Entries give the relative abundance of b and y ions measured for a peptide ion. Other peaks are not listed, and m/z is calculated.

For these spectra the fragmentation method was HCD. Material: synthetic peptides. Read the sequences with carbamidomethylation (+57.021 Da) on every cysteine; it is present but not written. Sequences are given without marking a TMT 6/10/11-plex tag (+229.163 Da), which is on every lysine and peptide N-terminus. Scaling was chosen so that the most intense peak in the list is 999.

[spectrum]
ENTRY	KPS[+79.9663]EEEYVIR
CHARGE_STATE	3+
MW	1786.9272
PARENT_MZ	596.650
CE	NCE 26
#Product m/z	Rel. Int.	annotation
937.463	80	y7+
808.420	90	y6+
807.415	30	b9++
750.873	80	b8++
701.339	70	b7++
679.377	70	y5+
619.807	80	b6++
601.260	20	y9++
587.428	140	b1+
555.286	50	b5++
550.335	130	y4+
426.243	20	b3++
387.271	40	y3+
294.218	999	b1++
288.203	30	y2+
175.119	420	y1+

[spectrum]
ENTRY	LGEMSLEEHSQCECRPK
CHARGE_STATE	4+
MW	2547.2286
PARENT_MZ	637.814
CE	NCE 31
#Product m/z	Rel. Int.	annotation
1118.560	390	b8+
1078.533	70	y6+
989.518	370	b7+
944.946	70	y13++
901.430	60	y12++
860.475	250	b6+
844.888	250	y11++
780.366	310	y10++
747.391	529	b5+
715.845	549	y9++
671.829	60	b10++
660.359	310	b4+
647.316	999	y8++
628.313	120	b9++
603.800	200	y7++
539.770	100	y6++
529.318	350	b3+
477.566	140	y9+++
473.328	320	y2+
395.234	270	y4++
376.276	190	y1+
343.254	60	b1+
237.168	30	y2++

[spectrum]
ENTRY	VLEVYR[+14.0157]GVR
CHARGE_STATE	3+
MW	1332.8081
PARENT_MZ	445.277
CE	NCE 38
#Product m/z	Rel. Int.	annotation
1005.584	60	y8+
892.500	40	y7+
833.497	90	b5+
670.434	380	b4+
664.389	60	y5+
580.355	180	b8++
571.365	999	b3+
530.821	140	b7++
503.296	300	y8++
502.311	80	b6++
501.326	90	y4+
446.754	70	y7++
442.323	509	b2+
382.232	519	y6++
331.209	480	y3+
329.239	470	b1+
274.187	40	y2+
175.119	719	y1+

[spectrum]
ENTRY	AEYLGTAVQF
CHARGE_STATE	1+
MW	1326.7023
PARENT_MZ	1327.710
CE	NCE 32
#Product m/z	Rel. Int.	annotation
1162.631	270	b9+
1034.572	799	b8+
935.504	879	b7+
864.466	789	b6+
763.419	609	b5+
706.397	939	b4+
593.313	999	b3+
430.250	739	b2+
301.207	220	b1+
294.145	50	y2+